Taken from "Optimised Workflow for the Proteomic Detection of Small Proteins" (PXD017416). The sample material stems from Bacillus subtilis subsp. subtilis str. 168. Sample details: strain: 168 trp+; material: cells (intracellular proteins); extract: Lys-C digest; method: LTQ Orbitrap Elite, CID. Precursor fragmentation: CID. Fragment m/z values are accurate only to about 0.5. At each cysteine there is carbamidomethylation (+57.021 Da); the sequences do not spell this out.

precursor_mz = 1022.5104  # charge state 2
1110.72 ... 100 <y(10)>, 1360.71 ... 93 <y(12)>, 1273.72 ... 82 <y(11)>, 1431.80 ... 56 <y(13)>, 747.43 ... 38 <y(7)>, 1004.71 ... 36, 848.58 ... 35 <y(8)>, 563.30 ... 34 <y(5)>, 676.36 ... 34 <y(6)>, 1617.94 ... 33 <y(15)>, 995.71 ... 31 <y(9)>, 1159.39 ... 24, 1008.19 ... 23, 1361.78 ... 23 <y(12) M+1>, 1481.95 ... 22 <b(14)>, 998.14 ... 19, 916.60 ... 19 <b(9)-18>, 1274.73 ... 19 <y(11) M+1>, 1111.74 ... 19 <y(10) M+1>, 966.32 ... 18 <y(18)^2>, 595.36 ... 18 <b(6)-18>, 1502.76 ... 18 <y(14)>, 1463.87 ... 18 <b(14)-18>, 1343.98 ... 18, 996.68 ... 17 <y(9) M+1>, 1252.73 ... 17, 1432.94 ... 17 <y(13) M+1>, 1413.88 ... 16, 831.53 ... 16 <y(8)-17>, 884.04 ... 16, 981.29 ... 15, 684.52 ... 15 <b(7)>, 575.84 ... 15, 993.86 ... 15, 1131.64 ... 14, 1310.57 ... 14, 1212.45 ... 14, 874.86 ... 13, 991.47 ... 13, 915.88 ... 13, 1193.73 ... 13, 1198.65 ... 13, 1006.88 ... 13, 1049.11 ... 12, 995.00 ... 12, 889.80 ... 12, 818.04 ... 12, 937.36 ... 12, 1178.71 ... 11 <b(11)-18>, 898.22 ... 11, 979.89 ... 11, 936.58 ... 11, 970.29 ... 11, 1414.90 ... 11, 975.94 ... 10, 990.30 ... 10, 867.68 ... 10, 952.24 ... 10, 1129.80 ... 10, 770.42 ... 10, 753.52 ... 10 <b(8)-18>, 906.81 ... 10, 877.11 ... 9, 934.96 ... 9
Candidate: LTVLDAASYDFTAIDDSVK, firm
Mods: none
Calculated mass: 2043.0048 Da
Mass error: +0.7 ppm
Share of listed intensity explained: 60%
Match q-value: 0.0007
Protein: Fructosamine deglycase FrlB (frlB, O32157)
Residues: 272-290
Residues whose order the peaks leave open: T2-L4, D15-K19